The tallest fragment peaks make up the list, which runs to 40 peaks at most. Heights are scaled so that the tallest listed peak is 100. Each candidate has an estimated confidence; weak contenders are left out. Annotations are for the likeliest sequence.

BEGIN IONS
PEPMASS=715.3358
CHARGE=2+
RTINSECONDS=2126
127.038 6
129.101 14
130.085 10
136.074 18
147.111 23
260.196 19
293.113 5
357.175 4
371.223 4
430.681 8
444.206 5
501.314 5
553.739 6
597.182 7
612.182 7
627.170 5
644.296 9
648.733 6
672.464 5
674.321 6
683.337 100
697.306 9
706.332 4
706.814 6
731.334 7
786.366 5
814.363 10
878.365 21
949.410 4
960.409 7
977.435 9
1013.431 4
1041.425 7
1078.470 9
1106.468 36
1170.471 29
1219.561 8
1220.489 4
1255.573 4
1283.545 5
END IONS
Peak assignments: y1 at 147.111, y2 at 260.196, y6 at 786.366, b6 at 644.296, b7 at 731.334, b8 at 878.365, b9 at 1041.425, b10 at 1170.471, b11 at 1283.545, y1-18 at 129.101, y1-17 at 130.085, b8-64 at 814.363, b8-18^2 at 430.681, b10-64 at 1106.468, a9 at 1013.431, prec-64^2 at 683.337, prec-18^2 at 706.332, prec-17^2 at 706.814, Imm-Y at 136.074
Match: SRAEAESM[+15.9949]YQ[+0.9840]IK
Match confidence: 0.99
Elemental formula: C59H96N16O23S | Calculated monoisotopic mass: 1428.6555 Da | Error: +1.1 ppm | Matched intensity: 73% | Bond coverage: 6 of 11 | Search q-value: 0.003 | Protein match: Keratin, type II cytoskeletal 8 (KRT8, P05787) | Location: 274-285 | Protein's organism: Homo sapiens | Measured neutral mass: 1428.657 Da | Order not fixed by the main ion series: S1-E6

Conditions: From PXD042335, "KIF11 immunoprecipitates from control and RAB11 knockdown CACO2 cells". Sample organism: Homo sapiens. Sample conditions: strain: Caco2; material: cell lysate immunoprecipitate. The digest was prepared with trypsin. Precursors were fragmented using HCD; instrument: Q Exactive HF.